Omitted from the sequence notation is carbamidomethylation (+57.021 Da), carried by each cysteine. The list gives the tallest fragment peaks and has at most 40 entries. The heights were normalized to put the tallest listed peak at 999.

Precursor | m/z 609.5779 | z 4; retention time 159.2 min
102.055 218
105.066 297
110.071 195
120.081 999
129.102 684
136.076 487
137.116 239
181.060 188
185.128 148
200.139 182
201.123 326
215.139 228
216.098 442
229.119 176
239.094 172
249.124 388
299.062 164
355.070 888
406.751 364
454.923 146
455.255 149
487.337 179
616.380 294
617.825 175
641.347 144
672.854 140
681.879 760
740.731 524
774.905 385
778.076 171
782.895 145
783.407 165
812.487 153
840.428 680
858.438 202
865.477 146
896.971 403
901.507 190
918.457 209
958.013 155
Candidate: SQDLAKIMADIRAQYDELARK (prob. 90%)
PTMs: none | Chemical formula: C104H175N31O34S | Monoisotopic mass: 2434.2638 Da | Explained intensity: 45% | Cleavages seen: 8 of 20 | Protein match: Keratin, type I cytoskeletal 18 (KRT18, P05783) | Residues: 242-262 | Organism: Homo sapiens | Residues whose order the peaks leave open: D3-K6, A9-D10, I11-D16, L18-K21
Annotation: immonium E = 102.06, y1-H2O = 129.10, immonium Y = 136.08, b2 = 216.10, y11(3+) = 454.92, y11(3+) 13C = 455.26, y4 = 487.34, y5 = 616.38, y11(2+) = 681.88, y19(3+) = 740.73, y13(2+) = 774.91, y20(3+) = 783.41, y14(2+) = 840.43, y15(2+) = 896.97

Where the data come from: Organism: Homo sapiens. Sample details: material: prostate tissue, FFPE radical prostatectomy; extract: whole cell protein extract, FASP digest; method: super-SILAC spike-in, SAX fractionation, Q Exactive. The protease used was trypsin. Method used for fragmentation: HCD.